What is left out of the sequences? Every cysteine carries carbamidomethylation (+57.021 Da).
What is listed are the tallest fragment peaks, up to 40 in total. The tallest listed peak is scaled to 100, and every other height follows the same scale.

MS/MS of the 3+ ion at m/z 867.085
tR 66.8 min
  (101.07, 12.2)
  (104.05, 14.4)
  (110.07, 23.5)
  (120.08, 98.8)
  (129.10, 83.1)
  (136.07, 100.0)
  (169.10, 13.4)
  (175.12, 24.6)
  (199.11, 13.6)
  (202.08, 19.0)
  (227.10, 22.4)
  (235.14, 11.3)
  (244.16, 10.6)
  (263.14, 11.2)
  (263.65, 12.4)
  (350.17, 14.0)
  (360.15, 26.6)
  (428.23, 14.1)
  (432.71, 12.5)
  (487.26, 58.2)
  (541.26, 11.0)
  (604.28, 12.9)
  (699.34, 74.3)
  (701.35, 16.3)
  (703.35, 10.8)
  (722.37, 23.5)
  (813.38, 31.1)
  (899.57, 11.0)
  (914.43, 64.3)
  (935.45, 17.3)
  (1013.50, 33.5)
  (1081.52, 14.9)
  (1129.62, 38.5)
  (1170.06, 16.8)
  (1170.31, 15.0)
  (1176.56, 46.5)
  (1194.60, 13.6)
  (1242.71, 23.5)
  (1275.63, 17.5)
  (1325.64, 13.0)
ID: not identified
Precursor neutral mass: 2598.233 Da

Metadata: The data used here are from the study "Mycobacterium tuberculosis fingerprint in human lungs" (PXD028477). The study's record names Homo sapiens and Mycobacterium tuberculosis H37Rv. Sample conditions: material: exhaled breath condensate; extract: total protein, trypsin digest. The proteins had been digested by trypsin. Measured on Q Exactive HF-X.